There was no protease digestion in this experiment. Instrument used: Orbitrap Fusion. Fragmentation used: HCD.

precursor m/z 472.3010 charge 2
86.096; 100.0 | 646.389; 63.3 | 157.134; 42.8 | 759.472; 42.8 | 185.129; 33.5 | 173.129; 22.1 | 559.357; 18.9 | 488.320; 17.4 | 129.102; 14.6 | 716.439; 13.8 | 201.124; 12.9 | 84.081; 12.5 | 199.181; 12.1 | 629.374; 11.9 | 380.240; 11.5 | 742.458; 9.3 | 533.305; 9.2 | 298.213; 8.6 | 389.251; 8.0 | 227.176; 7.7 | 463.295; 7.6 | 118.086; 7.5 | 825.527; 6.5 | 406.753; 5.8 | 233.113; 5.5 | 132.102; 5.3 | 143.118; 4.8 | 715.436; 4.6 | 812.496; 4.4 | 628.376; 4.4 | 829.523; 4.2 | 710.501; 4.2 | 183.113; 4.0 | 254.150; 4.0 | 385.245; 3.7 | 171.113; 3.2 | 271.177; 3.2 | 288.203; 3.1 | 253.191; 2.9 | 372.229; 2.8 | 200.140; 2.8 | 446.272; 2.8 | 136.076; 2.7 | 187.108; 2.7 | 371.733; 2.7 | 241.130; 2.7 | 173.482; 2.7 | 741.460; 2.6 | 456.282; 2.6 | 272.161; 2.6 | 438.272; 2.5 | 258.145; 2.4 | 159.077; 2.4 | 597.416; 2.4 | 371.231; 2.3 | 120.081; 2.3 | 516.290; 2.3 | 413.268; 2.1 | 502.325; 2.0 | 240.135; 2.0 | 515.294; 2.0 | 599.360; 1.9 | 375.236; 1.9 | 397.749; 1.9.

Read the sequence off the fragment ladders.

Precursor m/z 472.3010, charge 2+, neutral mass 942.587 Da.

Starting from water plus a proton (19.018), the y series reads from the C-terminus:
y1 132.102: +113.084 = L/I
y2 288.203: +156.101 = R
y3 389.251: +101.048 = T
y4 488.320: +99.069 = V
y5 559.357: +71.037 = A
y6 646.389: +87.032 = S
y7 759.472: +113.083 = L/I
Last y ion to MH+: 184.12 = maybe A + L/I; order not shown

b ions, from the N-terminus, starting at a proton (1.007):
b2 185.129: +184.122 = maybe A + L/I; order not shown
b3 298.213: +113.084 = L/I
b4 385.245: +87.032 = S
b5 456.282: +71.037 = A
b 812.496: +356.214 = a gap, not read here
Step from the last b ion to MH+ less water: 113.09 = L/I

Partial sequence: [gap 184.122]LSAVTRL. Read L as L or I.

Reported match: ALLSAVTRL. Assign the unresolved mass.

AL weighs 184.121, for the gap of 184.122.
The whole peptide comes to 942.586 Da, against 942.587 measured.

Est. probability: 0.99
What each peak is:
132.10: y1
288.20: y2
389.25: y3
488.32: y4
559.36: y5
646.39: y6
759.47: y7
380.24: y7²⁺
185.13: b2
298.21: b3
385.25: b4
456.28: b5
812.50: b8
406.75: b8²⁺
271.18: y2-NH3
372.23: y3-NH3
628.38: y6-H2O
741.46: y7-H2O
371.23: y7-H2O²⁺
438.27: b5-H2O
397.75: b8-H2O²⁺
157.13: a2
463.30: parent-H2O²⁺
143.12: internal-AV-CO
159.08: internal-SA
171.11: internal-AV
173.13: internal-LS-CO
183.11: internal-LS-H2O
199.18: internal-LL-CO
201.12: internal-LS
227.18: internal-LL
240.14: internal-SAV-H2O
254.15: internal-LSA-H2O
258.15: internal-SAV
272.16: internal-LSA
86.10: L/I immonium